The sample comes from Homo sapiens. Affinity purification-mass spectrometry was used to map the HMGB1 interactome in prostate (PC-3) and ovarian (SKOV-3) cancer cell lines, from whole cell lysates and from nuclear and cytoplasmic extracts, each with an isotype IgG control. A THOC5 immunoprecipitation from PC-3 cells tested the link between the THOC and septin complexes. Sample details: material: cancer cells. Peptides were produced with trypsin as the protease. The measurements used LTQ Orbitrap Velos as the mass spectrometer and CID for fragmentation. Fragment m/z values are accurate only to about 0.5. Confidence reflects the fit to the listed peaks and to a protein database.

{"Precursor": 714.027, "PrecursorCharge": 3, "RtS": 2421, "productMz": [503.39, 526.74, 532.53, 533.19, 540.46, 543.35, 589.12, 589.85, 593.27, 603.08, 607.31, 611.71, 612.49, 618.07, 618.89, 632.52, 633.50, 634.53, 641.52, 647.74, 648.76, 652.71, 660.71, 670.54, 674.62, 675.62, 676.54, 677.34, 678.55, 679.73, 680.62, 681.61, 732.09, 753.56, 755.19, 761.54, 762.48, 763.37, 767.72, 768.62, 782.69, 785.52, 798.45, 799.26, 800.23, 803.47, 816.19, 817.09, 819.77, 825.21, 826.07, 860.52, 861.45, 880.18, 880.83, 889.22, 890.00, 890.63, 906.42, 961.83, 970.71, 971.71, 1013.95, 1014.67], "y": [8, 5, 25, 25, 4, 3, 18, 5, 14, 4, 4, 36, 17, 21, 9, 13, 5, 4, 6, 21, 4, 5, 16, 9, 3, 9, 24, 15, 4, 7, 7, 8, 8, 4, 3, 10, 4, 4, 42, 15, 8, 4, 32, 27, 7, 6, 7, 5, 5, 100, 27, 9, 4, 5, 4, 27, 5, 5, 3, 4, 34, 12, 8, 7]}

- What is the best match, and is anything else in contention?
  ISYKDALDRSMVEEGTGLR
How sure: confident

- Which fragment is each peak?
  - 825.21: y15 2+
- 767.72: y14 2+
- 970.71: y17 2+
- 889.22: y16 2+
- 618.07: y11 2+
- 647.74: y17 3+
- 593.27: y16 3+
- 632.52: y6
- 761.54: y7
- 860.52: y8
- 675.62: y12 2+
- 732.09: y13 2+
- 503.39: y5
- 633.50: y6 iso1
- 607.31: b5
- 861.45: y8 iso1
- 762.48: y7 iso1